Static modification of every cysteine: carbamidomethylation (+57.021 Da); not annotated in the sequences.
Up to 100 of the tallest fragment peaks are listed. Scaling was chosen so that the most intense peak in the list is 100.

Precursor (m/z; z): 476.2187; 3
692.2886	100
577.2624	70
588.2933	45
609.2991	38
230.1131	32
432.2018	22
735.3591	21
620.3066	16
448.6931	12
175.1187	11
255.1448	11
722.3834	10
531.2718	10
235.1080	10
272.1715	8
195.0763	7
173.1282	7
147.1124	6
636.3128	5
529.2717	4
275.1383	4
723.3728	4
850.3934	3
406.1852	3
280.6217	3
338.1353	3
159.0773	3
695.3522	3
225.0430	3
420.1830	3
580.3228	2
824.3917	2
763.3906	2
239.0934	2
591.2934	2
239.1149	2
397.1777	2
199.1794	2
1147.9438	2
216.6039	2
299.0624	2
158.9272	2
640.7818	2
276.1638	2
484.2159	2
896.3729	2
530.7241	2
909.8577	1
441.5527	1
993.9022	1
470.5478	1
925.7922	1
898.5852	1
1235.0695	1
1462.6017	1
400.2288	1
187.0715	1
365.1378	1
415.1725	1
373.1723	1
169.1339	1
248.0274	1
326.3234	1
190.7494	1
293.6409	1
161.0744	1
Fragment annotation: y1 = 175.1187; y2 = 272.1715; y3 = 432.2018; y3(2+) = 216.6039; y4 = 531.2718; y5 = 588.2933; y6 = 735.3591; y7 = 850.3934; b4 = 577.2624; b5 = 692.2886; b6(2+) = 420.1830; b7 = 896.3729; b7(2+) = 448.6931; y2-NH3 = 255.1448; y3-NH3 = 415.1725; b4-NH3(2+) = 280.6217; b5-NH3(2+) = 338.1353; precursor-NH3(3+) = 470.5478
Top candidate: WRD[Dehydrated]HDFGVCPR, probability 0.85
Calculated monoisotopic mass: 1425.6360 Da
Error: -1.2 ppm
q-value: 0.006
Taxon: Caenorhabditis elegans
Order taken from the database: W1-H4

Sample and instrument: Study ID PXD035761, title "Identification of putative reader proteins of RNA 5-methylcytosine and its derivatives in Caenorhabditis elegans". Organism(s): Caenorhabditis elegans. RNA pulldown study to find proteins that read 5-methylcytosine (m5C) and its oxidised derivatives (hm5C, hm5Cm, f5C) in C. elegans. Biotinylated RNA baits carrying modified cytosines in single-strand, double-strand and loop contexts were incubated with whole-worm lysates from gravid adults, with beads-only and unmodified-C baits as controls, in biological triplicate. The sample: material: whole worm lysate, RNA bait pulldown; time: gravid adult; medium: NGM plates with E. coli HB101. Protein digestion was performed with trypsin. Mass spectrometer used: Q Exactive. Charge deconvolution was applied to those fragments whose charge was readable.